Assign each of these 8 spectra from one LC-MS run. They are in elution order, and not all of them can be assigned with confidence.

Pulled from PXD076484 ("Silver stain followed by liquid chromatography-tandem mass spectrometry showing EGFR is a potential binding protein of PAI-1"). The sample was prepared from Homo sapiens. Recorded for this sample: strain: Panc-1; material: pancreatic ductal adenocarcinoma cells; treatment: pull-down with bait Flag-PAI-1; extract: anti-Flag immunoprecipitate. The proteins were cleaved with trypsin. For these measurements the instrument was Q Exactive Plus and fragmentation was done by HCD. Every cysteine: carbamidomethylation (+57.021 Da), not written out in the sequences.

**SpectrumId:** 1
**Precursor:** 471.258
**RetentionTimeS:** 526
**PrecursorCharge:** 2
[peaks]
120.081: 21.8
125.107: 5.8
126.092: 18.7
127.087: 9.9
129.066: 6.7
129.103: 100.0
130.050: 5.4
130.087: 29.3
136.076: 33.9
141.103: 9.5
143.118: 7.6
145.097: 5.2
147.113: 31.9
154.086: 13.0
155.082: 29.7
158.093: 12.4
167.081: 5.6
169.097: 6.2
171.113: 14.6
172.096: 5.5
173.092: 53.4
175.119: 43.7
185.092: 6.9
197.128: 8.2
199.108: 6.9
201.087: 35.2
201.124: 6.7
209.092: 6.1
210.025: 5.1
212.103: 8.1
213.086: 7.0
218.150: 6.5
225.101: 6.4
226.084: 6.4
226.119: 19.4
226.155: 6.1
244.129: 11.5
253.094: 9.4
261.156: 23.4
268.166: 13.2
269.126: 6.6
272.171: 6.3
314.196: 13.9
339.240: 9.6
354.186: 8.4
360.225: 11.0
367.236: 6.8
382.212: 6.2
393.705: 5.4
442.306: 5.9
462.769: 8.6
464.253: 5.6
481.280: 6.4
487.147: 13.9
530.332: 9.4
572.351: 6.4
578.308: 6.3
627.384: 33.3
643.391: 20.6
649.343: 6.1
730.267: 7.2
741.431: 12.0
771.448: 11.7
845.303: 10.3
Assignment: AENPGLVNK (0.99)
Share of listed intensity explained: 45%
Protein match: Glycine cleavage system H protein, mitochondrial (GCSH, P23434)
Ions assigned: y1-H2O 129.103 | y1-NH3 130.087 | y1 147.113 | a2 173.092 | b2 201.087 | y2-NH3 244.129 | y2 261.156 | internal-PGL 268.166 | internal-NPG 269.126 | y6^2+ 314.196 | y3 360.225 | internal-PGLV 367.236 | internal-NPGL 382.212 | internal-PGLVN 481.280 | y5 530.332 | y6 627.384 | y7 741.431

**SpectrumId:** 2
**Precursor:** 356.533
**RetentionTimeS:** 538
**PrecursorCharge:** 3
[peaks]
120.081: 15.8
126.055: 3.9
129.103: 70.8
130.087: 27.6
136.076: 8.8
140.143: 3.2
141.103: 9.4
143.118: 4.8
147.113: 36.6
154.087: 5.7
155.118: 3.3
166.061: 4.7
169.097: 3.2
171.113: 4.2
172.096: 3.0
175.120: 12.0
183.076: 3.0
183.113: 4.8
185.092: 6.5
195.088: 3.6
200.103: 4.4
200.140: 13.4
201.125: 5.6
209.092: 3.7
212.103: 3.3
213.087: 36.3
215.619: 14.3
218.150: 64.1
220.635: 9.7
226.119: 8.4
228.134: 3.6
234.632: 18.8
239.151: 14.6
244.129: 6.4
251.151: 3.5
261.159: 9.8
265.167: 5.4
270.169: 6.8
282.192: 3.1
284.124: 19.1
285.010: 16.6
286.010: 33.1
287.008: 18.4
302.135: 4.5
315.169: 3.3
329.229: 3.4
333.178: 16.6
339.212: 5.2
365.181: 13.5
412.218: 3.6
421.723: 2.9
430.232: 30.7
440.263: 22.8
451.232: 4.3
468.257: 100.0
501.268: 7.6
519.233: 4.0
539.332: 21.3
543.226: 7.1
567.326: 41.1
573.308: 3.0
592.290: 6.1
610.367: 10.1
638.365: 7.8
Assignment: (+26.02)-VRGEVAPDAK (0.90)
Share of listed intensity explained: 71%
Protein match: Galectin-1 (LGALS1, P09382)
Ions assigned: y1-H2O 129.103 | y1-NH3 130.087 | internal-AP-CO 141.103 | internal-VA-CO 143.118 | y1 147.113 | internal-AP 169.097 | internal-VA 171.113 | internal-PD-CO 185.092 | y2-H2O 200.140 | y2-NH3 201.125 | internal-PD 213.087 | y4^2+ 215.619 | y2 218.150 | b4-NH3^2+ 226.119 | b4^2+ 234.632 | b2-NH3 265.167 | b2 282.192 | internal-APD 284.124 | y3-H2O 315.169 | y3 333.178 | b3 339.212 | y4-H2O 412.218 | y4 430.232 | a4 440.263 | b4-NH3 451.232 | b4 468.257 | y5 501.268 | a5 539.332 | b5 567.326 | a6 610.367 | b6 638.365

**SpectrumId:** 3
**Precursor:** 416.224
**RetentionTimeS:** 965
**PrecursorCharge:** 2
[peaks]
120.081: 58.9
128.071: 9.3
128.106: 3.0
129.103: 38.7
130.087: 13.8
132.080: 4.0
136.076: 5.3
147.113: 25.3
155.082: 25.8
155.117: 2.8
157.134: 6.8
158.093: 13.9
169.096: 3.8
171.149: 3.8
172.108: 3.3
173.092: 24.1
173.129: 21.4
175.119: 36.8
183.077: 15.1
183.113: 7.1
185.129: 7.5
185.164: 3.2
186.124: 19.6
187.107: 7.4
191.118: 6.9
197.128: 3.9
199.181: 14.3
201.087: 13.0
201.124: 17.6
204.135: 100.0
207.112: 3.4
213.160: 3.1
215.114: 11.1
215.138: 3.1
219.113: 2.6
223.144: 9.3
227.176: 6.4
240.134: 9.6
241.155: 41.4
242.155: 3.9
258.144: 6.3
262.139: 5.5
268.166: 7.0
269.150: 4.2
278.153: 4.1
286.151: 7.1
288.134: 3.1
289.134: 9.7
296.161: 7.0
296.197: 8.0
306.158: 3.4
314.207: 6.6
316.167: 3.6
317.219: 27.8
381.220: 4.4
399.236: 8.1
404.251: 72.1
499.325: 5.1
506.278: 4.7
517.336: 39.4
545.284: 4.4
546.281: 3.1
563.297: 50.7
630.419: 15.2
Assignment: (+26.02)-ELGTVMR (0.80)
Ions assigned: a1 128.071 | y1-NH3 158.093 | y1 175.119 | a2 241.155 | b2 269.150 | y2-NH3 289.134 | y2 306.158 | y4 506.278 | y5-H2O 545.284 | y5 563.297

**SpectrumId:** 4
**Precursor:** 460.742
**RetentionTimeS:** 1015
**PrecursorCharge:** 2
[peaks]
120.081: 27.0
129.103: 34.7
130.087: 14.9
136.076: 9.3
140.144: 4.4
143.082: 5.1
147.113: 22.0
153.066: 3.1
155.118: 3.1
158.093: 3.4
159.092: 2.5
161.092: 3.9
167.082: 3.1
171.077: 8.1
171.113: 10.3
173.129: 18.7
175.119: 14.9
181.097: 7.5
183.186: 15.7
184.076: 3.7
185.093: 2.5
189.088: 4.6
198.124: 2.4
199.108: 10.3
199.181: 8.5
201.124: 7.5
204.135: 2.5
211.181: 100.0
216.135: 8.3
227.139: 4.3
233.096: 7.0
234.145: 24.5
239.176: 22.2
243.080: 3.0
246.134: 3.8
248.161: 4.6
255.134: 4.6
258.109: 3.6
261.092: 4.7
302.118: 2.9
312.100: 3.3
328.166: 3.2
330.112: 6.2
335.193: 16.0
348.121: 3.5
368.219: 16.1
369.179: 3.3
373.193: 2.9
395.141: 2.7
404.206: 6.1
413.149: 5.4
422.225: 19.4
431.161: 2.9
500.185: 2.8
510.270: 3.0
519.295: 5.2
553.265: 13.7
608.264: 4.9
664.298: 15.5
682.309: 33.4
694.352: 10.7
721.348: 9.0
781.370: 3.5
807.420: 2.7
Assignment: (+26.02)-IVEMSTSK (0.90)
Share of listed intensity explained: 60%
Ions assigned: y1-H2O 129.103 | y1-NH3 130.087 | y1 147.113 | internal-ST-CO 161.092 | internal-ST-H2O 171.077 | internal-ST 189.088 | a2 211.181 | y2-H2O 216.135 | internal-EM-CO 233.096 | y2 234.145 | b2 239.176 | internal-EM-H2O 243.080 | internal-EM 261.092 | internal-EMS-H2O 330.112 | y3 335.193 | internal-EMS 348.121 | b3 368.219 | y4 422.225 | y5 553.265 | y6-H2O 664.298 | y6 682.309 | y7 781.370

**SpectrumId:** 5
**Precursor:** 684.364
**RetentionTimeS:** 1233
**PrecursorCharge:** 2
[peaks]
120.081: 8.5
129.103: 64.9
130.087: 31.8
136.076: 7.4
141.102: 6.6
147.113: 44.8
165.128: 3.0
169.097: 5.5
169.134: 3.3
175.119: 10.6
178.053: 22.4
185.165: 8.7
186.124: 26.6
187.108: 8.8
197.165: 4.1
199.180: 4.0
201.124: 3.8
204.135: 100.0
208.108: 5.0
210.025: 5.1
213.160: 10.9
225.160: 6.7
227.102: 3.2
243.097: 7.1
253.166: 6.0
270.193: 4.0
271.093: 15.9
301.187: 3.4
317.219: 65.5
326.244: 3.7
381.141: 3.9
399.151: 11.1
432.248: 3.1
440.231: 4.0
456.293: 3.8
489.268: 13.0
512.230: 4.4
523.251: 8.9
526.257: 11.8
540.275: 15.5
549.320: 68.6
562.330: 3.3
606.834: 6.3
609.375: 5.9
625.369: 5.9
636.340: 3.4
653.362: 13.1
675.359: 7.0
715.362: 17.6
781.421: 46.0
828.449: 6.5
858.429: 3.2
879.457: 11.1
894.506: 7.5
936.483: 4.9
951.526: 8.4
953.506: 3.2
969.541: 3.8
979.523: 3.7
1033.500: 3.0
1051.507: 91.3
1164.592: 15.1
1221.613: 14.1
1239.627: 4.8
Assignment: (+26.02)-EDLRLPEGDLGK (0.85)
Share of listed intensity explained: 75%
Ions assigned: y1-H2O 129.103 | y1-NH3 130.087 | y1 147.113 | y2-H2O 186.124 | y2-NH3 187.108 | y2 204.135 | internal-PE 227.102 | a2 243.097 | internal-LR 270.193 | b2 271.093 | y3 317.219 | internal-PEGD 399.151 | y4 432.248 | b7^2+ 440.231 | y5 489.268 | b4-NH3 523.251 | b9^2+ 526.257 | b4 540.275 | y10^2+ 549.320 | y11^2+ 606.834 | a5 625.369 | b5-NH3 636.340 | b5 653.362 | prec-H2O^2+ 675.359 | y7 715.362 | y8 828.449 | b7 879.457 | b8 936.483 | b9-H2O 1033.500 | b9 1051.507 | b10 1164.592 | b11 1221.613

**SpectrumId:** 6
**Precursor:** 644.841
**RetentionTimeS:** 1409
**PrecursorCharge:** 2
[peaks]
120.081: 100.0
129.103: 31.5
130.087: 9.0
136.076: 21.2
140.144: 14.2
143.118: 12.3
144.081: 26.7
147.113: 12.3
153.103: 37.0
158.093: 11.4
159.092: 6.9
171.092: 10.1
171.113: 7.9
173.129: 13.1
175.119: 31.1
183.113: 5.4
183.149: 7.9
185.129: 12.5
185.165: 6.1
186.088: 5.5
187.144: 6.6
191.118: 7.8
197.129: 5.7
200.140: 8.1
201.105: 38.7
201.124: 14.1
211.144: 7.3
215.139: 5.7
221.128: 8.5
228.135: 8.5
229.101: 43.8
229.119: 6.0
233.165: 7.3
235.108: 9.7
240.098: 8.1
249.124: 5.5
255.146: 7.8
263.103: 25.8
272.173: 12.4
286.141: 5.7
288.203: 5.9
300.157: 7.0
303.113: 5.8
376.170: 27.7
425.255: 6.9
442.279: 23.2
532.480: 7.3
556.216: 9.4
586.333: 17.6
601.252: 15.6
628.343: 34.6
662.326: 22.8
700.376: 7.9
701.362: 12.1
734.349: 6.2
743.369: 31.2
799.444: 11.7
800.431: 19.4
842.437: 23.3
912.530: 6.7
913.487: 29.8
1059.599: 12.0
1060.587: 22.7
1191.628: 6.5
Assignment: PMFIVN(+0.98)TNVPR (0.98)
Share of listed intensity explained: 35%
Protein match: Macrophage migration inhibitory factor (MIF, P14174)
Ions assigned: imm F 120.081 | y1-NH3 158.093 | y1 175.119 | a2 201.105 | b2 229.101 | y2-NH3 255.146 | y2 272.173 | b3 376.170 | y5 586.333 | y6 701.362 | y7 800.431 | y9 1060.587 | y10 1191.628

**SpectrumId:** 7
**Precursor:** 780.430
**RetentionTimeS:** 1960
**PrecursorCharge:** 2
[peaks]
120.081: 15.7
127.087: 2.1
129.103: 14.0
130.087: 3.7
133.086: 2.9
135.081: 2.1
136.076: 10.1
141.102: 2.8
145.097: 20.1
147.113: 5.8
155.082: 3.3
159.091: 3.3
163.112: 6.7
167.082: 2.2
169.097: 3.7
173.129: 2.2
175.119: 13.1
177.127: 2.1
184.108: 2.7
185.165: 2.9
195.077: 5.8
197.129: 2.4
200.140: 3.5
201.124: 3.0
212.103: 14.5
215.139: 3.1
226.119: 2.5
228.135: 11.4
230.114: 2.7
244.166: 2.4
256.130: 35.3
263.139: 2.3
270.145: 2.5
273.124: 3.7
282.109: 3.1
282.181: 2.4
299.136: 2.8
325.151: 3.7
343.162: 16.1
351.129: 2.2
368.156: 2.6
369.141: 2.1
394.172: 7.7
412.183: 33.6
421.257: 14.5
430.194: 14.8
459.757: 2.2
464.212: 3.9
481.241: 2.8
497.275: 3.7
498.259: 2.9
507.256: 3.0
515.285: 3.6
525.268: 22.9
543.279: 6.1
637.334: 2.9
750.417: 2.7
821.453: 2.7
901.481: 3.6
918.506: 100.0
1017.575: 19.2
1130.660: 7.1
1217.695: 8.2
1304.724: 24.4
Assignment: (+26.02)-TQSSLVPALTDFVR (0.90)
Share of listed intensity explained: 71%
Protein match: Protein CutA (CUTA, O60888)
Ions assigned: imm F 120.081 | internal-PA-CO 141.102 | internal-PA 169.097 | internal-SL-CO 173.129 | y1 175.119 | internal-VP 197.129 | internal-SL 201.124 | internal-LT 215.139 | a2 228.135 | b2 256.130 | internal-PAL 282.181 | b3-H2O 325.151 | b3 343.162 | b4-H2O 412.183 | y3 421.257 | b4 430.194 | y8^2+ 459.757 | internal-PALTD 498.259 | a5 515.285 | b5-H2O 525.268 | b5 543.279 | y5 637.334 | y6 750.417 | y7 821.453 | y8-NH3 901.481 | y8 918.506 | y9 1017.575 | y10 1130.660 | y11 1217.695 | y12 1304.724

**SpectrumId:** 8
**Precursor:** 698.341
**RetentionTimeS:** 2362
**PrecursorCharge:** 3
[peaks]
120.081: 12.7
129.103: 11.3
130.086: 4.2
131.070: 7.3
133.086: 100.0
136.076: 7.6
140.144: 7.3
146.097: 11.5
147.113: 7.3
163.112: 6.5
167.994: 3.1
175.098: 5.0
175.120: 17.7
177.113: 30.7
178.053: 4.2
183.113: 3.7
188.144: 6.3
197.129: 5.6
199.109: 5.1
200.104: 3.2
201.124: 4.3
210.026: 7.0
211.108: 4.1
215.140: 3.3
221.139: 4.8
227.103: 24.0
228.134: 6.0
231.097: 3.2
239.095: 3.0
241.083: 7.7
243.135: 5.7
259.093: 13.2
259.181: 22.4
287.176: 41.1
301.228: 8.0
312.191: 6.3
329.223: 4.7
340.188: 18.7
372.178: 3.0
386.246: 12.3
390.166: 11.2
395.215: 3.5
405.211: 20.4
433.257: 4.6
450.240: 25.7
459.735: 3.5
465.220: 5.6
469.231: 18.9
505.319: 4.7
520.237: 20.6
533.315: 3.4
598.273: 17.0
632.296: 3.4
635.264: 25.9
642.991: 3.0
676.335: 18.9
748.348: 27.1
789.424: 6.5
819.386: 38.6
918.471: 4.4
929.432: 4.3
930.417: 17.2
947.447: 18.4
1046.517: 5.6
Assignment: (+26.02)-IFYPEIEEVQALDDTER (0.85)
Share of listed intensity explained: 62%
Protein match: Deoxyuridine 5'-triphosphate nucleotidohydrolase, mitochondrial (DUT, P33316)
Ions assigned: imm F 120.081 | imm Y 136.076 | y1 175.120 | internal-PE-CO 199.109 | internal-QA 200.104 | internal-EI-CO 215.140 | internal-PE 227.103 | internal-VQ 228.134 | internal-TE 231.097 | internal-EE-H2O 241.083 | internal-EI 243.135 | internal-EE 259.093 | a2 259.181 | b2 287.176 | internal-PEI 340.188 | internal-EIE 372.178 | internal-YPE 390.166 | y3 405.211 | b3 450.240 | y8-H2O^2+ 465.220 | internal-PEIE 469.231 | y4 520.237 | internal-PEIEE 598.273 | y5 635.264 | b5 676.335 | y6 748.348 | b6 789.424 | y7 819.386 | b7 918.471 | y8-H2O 929.432 | y8-NH3 930.417 | y8 947.447 | y9 1046.517